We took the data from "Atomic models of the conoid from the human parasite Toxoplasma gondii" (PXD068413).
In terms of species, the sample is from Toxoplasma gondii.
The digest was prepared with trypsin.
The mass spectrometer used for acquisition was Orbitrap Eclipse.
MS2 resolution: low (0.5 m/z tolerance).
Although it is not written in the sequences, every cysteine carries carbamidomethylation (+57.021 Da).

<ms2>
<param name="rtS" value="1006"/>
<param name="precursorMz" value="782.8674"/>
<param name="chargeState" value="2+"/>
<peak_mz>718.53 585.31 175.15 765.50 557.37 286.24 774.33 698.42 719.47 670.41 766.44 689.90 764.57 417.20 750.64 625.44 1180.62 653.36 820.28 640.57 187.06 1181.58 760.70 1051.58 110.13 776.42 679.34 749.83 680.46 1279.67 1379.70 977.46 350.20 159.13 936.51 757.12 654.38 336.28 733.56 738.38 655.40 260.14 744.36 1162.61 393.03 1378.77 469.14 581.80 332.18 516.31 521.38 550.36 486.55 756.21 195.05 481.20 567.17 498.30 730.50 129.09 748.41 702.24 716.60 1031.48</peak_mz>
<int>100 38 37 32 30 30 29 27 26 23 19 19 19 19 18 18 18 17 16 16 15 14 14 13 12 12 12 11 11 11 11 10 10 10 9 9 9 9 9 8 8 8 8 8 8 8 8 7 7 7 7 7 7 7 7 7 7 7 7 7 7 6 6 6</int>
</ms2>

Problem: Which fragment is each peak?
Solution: y1 +R at 175.15; y5 at 550.36; y6 +E at 679.34; y8 +EK at 936.51; y9 +D at 1051.58; y10 +E at 1180.62; y11 +V at 1279.67; y11 2+ at 640.57; y12 +V at 1378.77; y12 2+ at 689.90; b2 +SV at 187.06; b3 +V at 286.24; y10-H2O at 1162.61; y10-H2O 2+ at 581.80; a2 at 159.13; y10 isotope at 1181.58

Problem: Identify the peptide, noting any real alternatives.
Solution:
#1 SVVVEDEKEACGSR (0.99)

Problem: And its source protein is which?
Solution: Zinc finger protein (TGME49_201220, A0A125YV87), residues 174 to 187.

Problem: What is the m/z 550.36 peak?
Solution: The peak at m/z 550.36 is assigned to y5, which represents the last 5 residues (ACGSR), charge 1+.